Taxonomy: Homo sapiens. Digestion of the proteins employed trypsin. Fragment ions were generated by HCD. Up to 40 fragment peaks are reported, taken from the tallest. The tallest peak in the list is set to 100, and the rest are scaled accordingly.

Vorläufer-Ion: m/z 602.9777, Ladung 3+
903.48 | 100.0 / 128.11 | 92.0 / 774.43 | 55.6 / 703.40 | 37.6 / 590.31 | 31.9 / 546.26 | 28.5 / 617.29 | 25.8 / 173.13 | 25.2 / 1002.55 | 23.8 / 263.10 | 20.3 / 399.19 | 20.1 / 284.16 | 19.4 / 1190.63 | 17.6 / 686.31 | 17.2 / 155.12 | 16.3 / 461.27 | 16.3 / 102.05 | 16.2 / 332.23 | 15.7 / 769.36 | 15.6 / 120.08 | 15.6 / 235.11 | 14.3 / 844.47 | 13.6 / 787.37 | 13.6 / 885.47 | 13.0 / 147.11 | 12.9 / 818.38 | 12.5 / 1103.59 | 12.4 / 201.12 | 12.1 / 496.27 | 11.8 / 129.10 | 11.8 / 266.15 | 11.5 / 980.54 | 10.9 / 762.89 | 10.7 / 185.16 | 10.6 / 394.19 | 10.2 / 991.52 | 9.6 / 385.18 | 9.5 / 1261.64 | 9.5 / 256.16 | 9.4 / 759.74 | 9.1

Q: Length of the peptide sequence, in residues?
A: Number of residues: 16.

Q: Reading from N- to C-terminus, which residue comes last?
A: Lysine, symbol K.

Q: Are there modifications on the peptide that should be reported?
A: Yes, namely acetylation on the N-terminus.

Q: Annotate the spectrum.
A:
y1 +K 147.11
y3 +GK 332.23
y4 +E 461.27
y5 +E 590.31
y6 +L 703.40
y7 +A 774.43
y8 +E 903.48
y9 +V 1002.55
y10 +T 1103.59
y11 +S 1190.63
b2 +(ac)-LQ 284.16
b3 +D 399.19
b4 +F 546.26
b5 +A 617.29
y1-H2O 129.10
y8-H2O 885.47
b2-H2O 266.15
b6-H2O 686.31
b7-H2O 787.37
a1 128.11
a2 256.16
internal TV-CO 173.13
internal TV 201.12
internal DF-CO 235.11
internal DF 263.10
imm E 102.05
imm F 120.08

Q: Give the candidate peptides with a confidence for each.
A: (ac)-LQDFASTVEALEEGKK
Estimated probability: 99%